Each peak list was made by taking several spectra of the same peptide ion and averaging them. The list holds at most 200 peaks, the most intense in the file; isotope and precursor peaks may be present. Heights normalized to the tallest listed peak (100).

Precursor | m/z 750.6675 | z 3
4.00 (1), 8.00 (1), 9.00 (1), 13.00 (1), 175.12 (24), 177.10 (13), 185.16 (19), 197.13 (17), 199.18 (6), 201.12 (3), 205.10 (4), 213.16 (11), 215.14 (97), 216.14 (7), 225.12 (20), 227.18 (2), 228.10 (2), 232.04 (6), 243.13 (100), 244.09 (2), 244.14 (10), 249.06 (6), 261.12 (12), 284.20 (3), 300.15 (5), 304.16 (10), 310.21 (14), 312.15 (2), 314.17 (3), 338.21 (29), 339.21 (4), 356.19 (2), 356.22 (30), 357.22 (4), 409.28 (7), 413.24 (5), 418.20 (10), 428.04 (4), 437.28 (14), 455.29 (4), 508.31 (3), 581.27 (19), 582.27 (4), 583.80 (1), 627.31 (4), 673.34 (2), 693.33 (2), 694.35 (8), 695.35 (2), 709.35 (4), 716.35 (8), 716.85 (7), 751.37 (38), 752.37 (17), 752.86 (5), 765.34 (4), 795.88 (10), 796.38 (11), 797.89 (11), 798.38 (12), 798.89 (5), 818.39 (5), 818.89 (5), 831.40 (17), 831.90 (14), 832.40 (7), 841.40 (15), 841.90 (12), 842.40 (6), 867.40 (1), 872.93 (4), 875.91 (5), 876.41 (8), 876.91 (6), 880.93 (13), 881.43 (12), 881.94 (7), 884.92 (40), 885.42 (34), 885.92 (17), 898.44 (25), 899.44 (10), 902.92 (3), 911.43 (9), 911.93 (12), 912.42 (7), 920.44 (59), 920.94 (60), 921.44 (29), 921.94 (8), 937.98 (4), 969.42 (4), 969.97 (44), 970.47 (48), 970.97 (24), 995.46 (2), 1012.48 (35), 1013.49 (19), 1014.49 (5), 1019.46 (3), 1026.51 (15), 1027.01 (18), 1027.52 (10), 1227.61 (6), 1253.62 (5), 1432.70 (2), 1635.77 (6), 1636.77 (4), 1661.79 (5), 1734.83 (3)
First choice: ELIVAS[Phospho]SY[Phospho]SKNFGLYNER (0.50); alternatively ELIVAS[Phospho]S[Phospho]YSKNFGLYNER (0.35); alternatively ELIVASS[Phospho]Y[Phospho]SKNFGLYNER (0.10)
Localization is not certain.
Protein's organism: Escherichia coli
Peak assignments under the best match: 175.12 = y1 | 304.16 = y2 | 418.20 = y3 | 581.27 = y4 | 694.35 = y5 | 898.44 = y7 | 1012.48 = y8 | 1227.61 = y10 | 243.13 = b2 | 356.22 = b3 | 455.29 = b4 | 693.33 = b6 | 995.46 = y8-NH3 | 225.12 = b2-H2O | 338.21 = b3-H2O | 437.28 = b4-H2O | 508.31 = b5-H2O | 215.14 = a2 | 177.10 = internal FG-CO | 185.16 = internal IV-CO | 199.18 = internal LI-CO | 205.10 = internal FG | 213.16 = internal IV | 227.18 = internal LI | 244.09 = internal NE | 284.20 = internal IVA | 216.14 = a2 isotope | 244.14 = b2 isotope | 339.21 = b3-H2O isotope | 357.22 = b3 isotope | 582.27 = y4 isotope | 695.35 = y5 isotope | 899.44 = y7 isotope | 1013.49 = y8 isotope | 1014.49 = y8 2nd isotope

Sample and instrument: This one is from Escherichia coli. The spectra were recorded with HCD fragmentation.